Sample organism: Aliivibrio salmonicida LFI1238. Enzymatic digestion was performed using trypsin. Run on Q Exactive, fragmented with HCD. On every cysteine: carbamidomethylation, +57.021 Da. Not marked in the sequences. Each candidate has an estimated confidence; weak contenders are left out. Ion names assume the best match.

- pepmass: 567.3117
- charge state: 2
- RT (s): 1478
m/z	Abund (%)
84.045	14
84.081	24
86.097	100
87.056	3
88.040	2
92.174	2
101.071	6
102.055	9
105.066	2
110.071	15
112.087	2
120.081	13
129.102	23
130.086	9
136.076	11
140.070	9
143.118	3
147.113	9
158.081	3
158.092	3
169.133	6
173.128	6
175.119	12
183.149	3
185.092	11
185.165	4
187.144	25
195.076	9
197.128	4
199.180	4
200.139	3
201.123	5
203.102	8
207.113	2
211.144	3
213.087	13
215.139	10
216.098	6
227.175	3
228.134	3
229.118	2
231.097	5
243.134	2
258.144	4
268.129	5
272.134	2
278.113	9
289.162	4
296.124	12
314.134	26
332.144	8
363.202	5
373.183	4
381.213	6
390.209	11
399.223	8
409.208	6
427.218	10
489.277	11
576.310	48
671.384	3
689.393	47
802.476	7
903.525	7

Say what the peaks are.
84.045 is immonium E-H2O; 86.097 is immonium L/I; 87.056 is immonium N; 102.055 is a1+; 112.087 is immonium R-NH3; 158.092 is y1-NH3+; 173.128 is int. LS-CO; 175.119 is y1+; 187.144 is int. TI-CO; 197.128 is int. TI-H2O; 199.180 is int. IL-CO; 201.123 is int. LS; 203.102 is a2+; 213.087 is b2-H2O+; 215.139 is int. TI; 216.098 is int. TN; 227.175 is int. IL; 231.097 is b2+; 272.134 is y2-NH3+; 289.162 is y2+; 314.134 is b3-H2O+; 332.144 is b3+; 373.183 is y3-NH3+; 390.209 is y3+; 427.218 is b4-H2O+; 489.277 is y4+; 576.310 is y5+; 671.384 is y6-H2O+; 689.393 is y6+; 802.476 is y7+; 903.525 is y8+

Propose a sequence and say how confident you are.
ETTILSVTNR
Conf.: secure, 99%

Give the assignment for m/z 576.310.
m/z 576.310, ion y5+, the last 5 residues (SVTNR), charge 1+.

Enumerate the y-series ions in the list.
y1, y2, y3, y4, y5, y6, y7 and y8.

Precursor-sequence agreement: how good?
Computed m/z 567.3117, giving 0.0 ppm error.

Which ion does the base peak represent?
At m/z 86.097: immonium L/I, corresponding to the immonium ion of leucine or isoleucine.